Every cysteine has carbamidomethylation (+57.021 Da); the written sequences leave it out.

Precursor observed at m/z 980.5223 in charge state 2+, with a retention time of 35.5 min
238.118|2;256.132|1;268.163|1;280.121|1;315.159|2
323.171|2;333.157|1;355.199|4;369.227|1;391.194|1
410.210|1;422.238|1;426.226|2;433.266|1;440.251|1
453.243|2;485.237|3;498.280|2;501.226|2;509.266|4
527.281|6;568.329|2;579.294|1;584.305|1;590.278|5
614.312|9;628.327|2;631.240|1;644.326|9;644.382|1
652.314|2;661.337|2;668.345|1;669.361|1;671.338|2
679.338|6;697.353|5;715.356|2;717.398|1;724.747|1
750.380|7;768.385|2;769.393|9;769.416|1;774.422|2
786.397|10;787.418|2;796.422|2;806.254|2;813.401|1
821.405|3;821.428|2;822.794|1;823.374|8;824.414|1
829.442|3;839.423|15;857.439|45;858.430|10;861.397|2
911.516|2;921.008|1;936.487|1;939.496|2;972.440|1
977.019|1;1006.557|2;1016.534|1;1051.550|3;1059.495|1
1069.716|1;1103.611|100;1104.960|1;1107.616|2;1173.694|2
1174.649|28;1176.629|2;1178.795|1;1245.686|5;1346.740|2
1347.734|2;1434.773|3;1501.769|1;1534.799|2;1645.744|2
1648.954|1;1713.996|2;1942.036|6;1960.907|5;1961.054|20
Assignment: SPAVATSTAAPPPPSSPLPSK - 98%
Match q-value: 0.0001
Protein's organism: Homo sapiens
Measured neutral mass: 1959.030 Da
Residues whose order the peaks leave open: S1-A3, P13-K21
Annotation: 238.118 [b3-18], 256.132 [b3], 355.199 [b4], 426.226 [b5], 440.251 [int PAVAT], 509.266 [b6-18], 527.281 [b6], 614.312 [b7], 697.353 [b8-18], 715.356 [b8], 717.398 [y15^2], 768.385 [b9-18], 786.397 [b9], 829.442 [a10], 839.423 [b10-18], 857.439 [b10], 936.487 [b11-18], 1006.557 [y10], 1051.550 [b12], 1103.611 [y11], 1174.649 [y12], 1245.686 [y13], 1346.740 [y14], 1347.734 [y14 iso1], 1534.799 [y16]

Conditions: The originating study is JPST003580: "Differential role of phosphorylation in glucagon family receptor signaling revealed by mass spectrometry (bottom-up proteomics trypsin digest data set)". The sample under study is from Homo sapiens. Experimental condition: strain: FreeStyle 293-F; material: cells; treatment: vehicle (DMSO); time: 10 min. enzyme=trypsin.